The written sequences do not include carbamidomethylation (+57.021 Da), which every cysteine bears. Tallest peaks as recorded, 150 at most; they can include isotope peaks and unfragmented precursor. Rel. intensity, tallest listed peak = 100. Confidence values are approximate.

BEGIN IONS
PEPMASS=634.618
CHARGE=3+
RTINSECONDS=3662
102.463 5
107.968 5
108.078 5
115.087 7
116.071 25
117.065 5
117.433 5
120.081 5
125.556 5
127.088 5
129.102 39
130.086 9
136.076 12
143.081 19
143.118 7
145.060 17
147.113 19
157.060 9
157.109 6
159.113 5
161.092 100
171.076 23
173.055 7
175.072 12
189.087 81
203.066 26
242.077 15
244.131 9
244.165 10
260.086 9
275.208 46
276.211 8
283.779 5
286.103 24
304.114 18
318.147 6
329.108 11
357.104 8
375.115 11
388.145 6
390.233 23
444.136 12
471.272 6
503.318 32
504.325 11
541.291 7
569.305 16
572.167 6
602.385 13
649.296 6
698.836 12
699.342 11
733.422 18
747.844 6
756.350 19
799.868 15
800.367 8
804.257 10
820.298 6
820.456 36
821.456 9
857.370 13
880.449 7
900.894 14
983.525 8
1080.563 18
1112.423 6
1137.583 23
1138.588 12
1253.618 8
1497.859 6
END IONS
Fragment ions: 117.065 [internal GS-CO], 129.102 [y1-H2O], 130.086 [y1-NH3], 136.076 [imm. Y], 145.060 [internal GS], 147.113 [y1], 161.092 [a2], 171.076 [b2-H2O], 173.055 [internal N[+0.9840]G], 175.072 [internal SD-CO], 189.087 [b2], 203.066 [internal SD], 242.077 [internal SN[+0.9840]G-H2O], 260.086 [internal SN[+0.9840]G], 275.208 [y2], 276.211 [y2 13C], 286.103 [b3-H2O], 304.114 [b3], 318.147 [internal SMV], 375.115 [internal DSN[+0.9840]G], 390.233 [y3], 503.318 [y4], 504.325 [y4 13C], 569.305 [y10(2+)], 602.385 [y5], 698.836 [y13(2+)], 699.342 [y13(2+) 13C], 733.422 [y6], 747.844 [y14-NH3(2+)], 756.350 [y14(2+)], 799.868 [y15(2+)], 800.367 [y15(2+) 13C], 804.257 [b9-H2O], 820.456 [y7], 821.456 [y7 13C], 857.370 [y16(2+)], 900.894 [y17(2+)], 983.525 [y8], 1080.563 [y9], 1137.583 [y10], 1138.588 [y10 13C]
Rank 1: TSDSN[+0.9840]GSDGPYSMVLDKK 98%
Intensity explained: 78%
Cleavages seen: 15 of 17
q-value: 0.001
Observed mass: 1900.832 Da
Order not shown by the fragments: G6-D8

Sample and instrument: The study's record names Physcomitrium patens and Arabidopsis thaliana. Protein digestion was performed with trypsin. Tandem mass spectra were obtained on Q Exactive.